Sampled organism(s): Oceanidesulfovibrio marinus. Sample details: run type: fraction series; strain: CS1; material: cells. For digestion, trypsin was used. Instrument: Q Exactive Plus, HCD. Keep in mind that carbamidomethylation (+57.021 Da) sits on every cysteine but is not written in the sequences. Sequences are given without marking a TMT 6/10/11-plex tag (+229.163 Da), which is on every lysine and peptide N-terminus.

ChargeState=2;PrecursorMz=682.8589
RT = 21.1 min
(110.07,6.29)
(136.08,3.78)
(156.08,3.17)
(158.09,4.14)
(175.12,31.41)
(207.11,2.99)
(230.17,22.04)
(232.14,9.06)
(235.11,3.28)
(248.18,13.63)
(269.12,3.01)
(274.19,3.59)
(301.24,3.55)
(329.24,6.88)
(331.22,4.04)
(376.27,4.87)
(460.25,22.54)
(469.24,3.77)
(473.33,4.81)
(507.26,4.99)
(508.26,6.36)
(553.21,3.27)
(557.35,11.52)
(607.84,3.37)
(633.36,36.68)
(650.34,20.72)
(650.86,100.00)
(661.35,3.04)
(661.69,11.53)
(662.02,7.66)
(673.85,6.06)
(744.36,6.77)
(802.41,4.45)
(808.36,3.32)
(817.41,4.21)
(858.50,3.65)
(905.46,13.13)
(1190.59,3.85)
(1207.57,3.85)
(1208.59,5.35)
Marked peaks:
mz,ion
175.12,y1 +R
232.14,y2 +G
808.36,y8
329.24,b1 +V
557.35,b3 +LD
1190.59,b10
158.09,y1-NH3
744.36,y8-CH4SO
301.24,a1
650.86,precursor-CH4SO^2
673.85,precursor-H2O^2
230.17,intact tag
Top candidate: VLDGGVSM(ox)EGR
Match confidence: probable
PTMs: oxidation on M8
Molecular formula: C53[13C]4H98N15[15N]O20S
Theoretical neutral mass: 1363.6969 Da
Precursor mass error: +4.7 ppm
Intensity explained: 50%
Cleavages seen: 4 of 10
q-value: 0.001
Observed mass: 1363.703 Da
Order taken from the database: L2-D3, G4-E9